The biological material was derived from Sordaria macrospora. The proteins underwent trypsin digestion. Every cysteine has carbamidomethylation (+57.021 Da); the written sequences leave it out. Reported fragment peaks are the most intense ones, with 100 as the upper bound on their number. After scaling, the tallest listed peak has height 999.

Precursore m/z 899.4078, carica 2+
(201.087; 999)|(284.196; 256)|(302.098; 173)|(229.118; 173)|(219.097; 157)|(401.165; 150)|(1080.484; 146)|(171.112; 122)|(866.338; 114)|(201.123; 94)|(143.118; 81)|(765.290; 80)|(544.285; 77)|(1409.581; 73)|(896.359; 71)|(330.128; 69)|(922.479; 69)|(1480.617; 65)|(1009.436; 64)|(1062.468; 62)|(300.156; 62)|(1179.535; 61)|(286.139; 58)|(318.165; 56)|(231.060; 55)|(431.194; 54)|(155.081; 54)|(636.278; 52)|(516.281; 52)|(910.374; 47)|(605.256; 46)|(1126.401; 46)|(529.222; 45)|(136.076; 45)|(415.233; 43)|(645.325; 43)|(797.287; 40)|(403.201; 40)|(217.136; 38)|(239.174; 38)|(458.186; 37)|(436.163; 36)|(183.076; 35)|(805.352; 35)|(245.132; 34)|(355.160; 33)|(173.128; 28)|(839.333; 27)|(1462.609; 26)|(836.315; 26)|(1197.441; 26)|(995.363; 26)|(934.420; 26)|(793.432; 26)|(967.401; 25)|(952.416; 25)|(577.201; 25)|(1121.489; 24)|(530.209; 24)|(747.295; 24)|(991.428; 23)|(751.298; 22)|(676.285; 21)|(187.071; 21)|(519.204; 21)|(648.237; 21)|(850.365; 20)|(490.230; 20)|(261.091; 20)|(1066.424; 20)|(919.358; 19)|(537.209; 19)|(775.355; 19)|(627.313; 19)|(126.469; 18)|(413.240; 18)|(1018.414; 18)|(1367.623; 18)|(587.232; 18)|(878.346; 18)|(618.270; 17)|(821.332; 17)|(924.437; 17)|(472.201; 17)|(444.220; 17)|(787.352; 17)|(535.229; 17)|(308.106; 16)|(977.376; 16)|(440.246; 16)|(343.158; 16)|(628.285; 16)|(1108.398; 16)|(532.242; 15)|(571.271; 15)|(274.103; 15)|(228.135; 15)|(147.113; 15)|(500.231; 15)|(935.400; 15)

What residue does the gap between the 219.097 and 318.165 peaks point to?
The interval measures 99.068 and matches valine (V), residue mass 99.068.

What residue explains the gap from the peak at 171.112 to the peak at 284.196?
Gap of 113.084 observed, consistent with residue mass 113.084 for leucine or isoleucine (L/I).

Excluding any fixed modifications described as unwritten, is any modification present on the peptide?
None.

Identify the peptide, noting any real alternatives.
GIIMETCFGAVDDAVEA 99%

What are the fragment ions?
201.087 y2-H2O+, 284.196 b3+, 302.098 internal DDA, 229.118 internal VE, 219.097 y2+, 401.165 internal AVDD, 1080.484 b10+, 171.112 b2+, 201.123 internal VE-CO, 143.118 a2+, 544.285 b5+, 1409.581 b13+, 330.128 internal VDD, 1480.617 b14+, 1009.436 b9+, 1062.468 b10-H2O+, 300.156 y3-H2O+, 1179.535 b11+, 286.139 internal AVD, 318.165 y3+, 231.060 internal DD, 516.281 a5+, 415.233 b4+, 645.325 b6+, 217.136 internal IM-CO, 436.163 internal CFGA, 805.352 b7+, 245.132 internal IM, 1462.609 b14-H2O+, 934.420 b8-H2O+, 952.416 b8+, 991.428 b9-H2O+, 187.071 internal DA, 261.091 internal ME, 627.313 b6-H2O+, 787.352 b7-H2O+, 308.106 internal CF, 343.158 internal GAVD, 228.135 internal GAV

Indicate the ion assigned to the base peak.
Peak at m/z 201.087, assigned y2-H2O+: the last 2 residues (EA), charge 1+ after loss of water.

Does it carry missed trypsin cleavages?
There are none.

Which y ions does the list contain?
y2 and y3.

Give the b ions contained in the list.
b2, b3, b4, b5, b6, b7, b8, b9, b10, b11, b13 and b14.